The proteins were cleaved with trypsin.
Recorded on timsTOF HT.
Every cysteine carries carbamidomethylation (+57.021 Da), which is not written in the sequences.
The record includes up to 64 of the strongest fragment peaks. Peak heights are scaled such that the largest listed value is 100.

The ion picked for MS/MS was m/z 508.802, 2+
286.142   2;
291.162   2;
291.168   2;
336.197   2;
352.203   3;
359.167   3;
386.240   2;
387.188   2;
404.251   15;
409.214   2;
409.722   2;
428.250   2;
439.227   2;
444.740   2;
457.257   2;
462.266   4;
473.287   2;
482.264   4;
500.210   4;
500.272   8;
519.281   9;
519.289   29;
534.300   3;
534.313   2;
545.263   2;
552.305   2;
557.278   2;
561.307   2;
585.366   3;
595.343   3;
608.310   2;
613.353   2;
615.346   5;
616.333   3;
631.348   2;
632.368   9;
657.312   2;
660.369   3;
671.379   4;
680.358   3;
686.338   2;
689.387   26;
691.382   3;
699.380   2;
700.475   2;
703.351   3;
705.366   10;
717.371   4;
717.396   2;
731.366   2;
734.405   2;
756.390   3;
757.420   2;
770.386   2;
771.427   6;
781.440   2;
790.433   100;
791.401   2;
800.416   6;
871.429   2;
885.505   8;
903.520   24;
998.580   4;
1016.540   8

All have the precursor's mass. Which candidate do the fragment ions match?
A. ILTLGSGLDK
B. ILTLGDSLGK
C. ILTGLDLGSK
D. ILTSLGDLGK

C, sequence ILTGLDLGSK. Matched ions (b and y): 5 for A, 6 for B, 8 for C and 4 for D.

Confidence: 99%
Fragment annotation: 286.142 (int. GLD) | 291.168 (y3) | 336.197 (y7-H2O^2+) | 386.240 (y4-H2O) | 387.188 (int. TGLD) | 404.251 (y4) | 519.281 (y5) | 585.366 (a6) | 595.343 (b6-H2O) | 613.353 (b6) | 615.346 (y6-NH3) | 632.368 (y6) | 671.379 (y7-H2O) | 689.387 (y7) | 790.433 (y8) | 885.505 (y9-H2O) | 903.520 (y9)